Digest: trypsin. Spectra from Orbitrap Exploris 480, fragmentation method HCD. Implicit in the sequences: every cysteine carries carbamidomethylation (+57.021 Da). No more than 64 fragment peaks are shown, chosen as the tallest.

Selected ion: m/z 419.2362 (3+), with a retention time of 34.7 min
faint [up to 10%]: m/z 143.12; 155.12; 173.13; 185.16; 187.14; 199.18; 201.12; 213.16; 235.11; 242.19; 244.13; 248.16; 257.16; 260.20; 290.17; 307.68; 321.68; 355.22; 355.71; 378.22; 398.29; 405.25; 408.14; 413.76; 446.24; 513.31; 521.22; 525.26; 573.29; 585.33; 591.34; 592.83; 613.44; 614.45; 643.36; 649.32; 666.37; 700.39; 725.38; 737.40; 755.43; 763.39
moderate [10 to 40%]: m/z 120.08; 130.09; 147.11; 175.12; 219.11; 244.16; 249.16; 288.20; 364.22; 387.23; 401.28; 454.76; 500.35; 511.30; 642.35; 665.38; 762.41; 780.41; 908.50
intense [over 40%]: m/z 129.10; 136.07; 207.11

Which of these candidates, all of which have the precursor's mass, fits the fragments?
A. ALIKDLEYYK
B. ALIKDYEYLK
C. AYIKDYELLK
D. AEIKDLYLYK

Choice C (AYIKDYELLK). How many b and y ions match? 2 for A, 3 for B, 10 for C and 2 for D.

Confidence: high
Fragment annotation:
y1-H2O 129.10
y1-NH3 130.09
immonium Y 136.07
y1 147.11
y3 2+ 187.14
a2 207.11
b2 235.11
y2-H2O 242.19
y2 260.20
internal DYE 408.14
y7-NH3 2+ 446.24
y7 2+ 454.76
y8 2+ 511.30
y9 2+ 592.83
y5 665.38
y6-H2O 762.41
y6 780.41
y7 908.50